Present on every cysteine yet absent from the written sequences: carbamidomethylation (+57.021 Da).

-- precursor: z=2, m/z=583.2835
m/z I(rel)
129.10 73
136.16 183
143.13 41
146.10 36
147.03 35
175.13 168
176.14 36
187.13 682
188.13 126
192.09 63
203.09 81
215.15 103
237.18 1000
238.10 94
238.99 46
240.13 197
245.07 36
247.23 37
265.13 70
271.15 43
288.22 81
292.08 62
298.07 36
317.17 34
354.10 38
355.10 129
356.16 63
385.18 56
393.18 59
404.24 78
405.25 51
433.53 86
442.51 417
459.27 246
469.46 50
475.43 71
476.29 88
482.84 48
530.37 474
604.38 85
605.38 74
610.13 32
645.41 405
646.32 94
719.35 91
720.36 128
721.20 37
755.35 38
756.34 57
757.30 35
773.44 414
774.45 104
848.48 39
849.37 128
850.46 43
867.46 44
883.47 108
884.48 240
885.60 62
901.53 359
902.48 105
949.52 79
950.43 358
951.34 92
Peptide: TYQQDAGNIR
How sure: 0.99
Molecular formula: C48H76N16O18 | Theoretical neutral mass: 1164.5523 Da | Mass error: +0.1 ppm | Backbone bonds with an ion: 7 of 9 | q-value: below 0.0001 | Protein's organism: Mycolicibacterium smegmatis | Residues whose order the peaks leave open: T1-Y2, G7-N8
Fragment ions: [(136.16, "immonium Y"), (175.13, "y1"), (237.18, "a2"), (247.23, "b2-H2O"), (265.13, "b2"), (271.15, "y2-NH3"), (288.22, "y2"), (385.18, "y3-NH3"), (393.18, "b3"), (442.51, "y8-H2O++"), (459.27, "y4"), (530.37, "y5"), (645.41, "y6"), (646.32, "y6 13C"), (755.35, "y7-H2O"), (756.34, "y7-NH3"), (757.30, "y7-NH3 13C"), (773.44, "y7"), (774.45, "y7 13C"), (883.47, "y8-H2O"), (884.48, "y8-NH3"), (885.60, "y8-NH3 13C"), (901.53, "y8"), (902.48, "y8 13C")]

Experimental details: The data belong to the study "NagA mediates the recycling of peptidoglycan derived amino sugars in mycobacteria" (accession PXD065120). The sample under study is from Mycolicibacterium smegmatis. Sample details: material: whole cells; medium: Middlebrook 7H9; time: mid-exponential phase (OD600 0.8); genotype: nagA deletion mutant. For digestion, trypsin was used. The mass spectrometer used for acquisition was Orbitrap Fusion. Low-resolution MS/MS; allow 0.5 m/z on fragment masses.